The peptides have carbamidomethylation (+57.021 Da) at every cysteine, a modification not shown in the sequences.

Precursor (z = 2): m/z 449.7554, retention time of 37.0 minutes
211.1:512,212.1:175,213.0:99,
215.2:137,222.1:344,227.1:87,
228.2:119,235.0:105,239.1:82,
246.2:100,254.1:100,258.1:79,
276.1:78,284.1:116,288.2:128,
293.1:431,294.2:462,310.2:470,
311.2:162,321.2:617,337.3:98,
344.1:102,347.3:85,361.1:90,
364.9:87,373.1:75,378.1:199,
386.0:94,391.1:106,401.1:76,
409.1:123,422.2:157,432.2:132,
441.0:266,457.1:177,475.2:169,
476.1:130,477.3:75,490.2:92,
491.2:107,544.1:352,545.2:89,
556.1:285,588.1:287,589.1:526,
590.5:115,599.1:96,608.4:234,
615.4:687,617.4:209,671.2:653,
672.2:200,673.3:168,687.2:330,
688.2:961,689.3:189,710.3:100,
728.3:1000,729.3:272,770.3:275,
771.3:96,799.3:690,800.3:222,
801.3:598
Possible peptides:
1. VALASFYK: 99%
Mods: none | Molecular formula: C44H67N9O11 | Matched intensity: 30% | Bond coverage: 6 of 7 | Source protein: Uncharacterized protein YtlQ (ytlQ, O34471) | Position in protein: 99-106 | Observed mass: 897.496 Da
Assignments: b3 (284.1); y2 (310.2); y3 (457.1); y4 (544.1); y4 M+1 (545.2); b6 (589.1); y5 (615.4); y6 (728.3); y6 M+1 (729.3); y7 (799.3); y7 M+1 (800.3)

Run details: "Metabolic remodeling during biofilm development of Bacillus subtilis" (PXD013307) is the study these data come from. Taxon: Bacillus subtilis subsp. subtilis NCIB 3610 = ATCC 6051 = DSM 10. Proteolytic enzyme: trypsin. Fragmentation = HCD. Fragment m/z values are accurate only to about 0.5.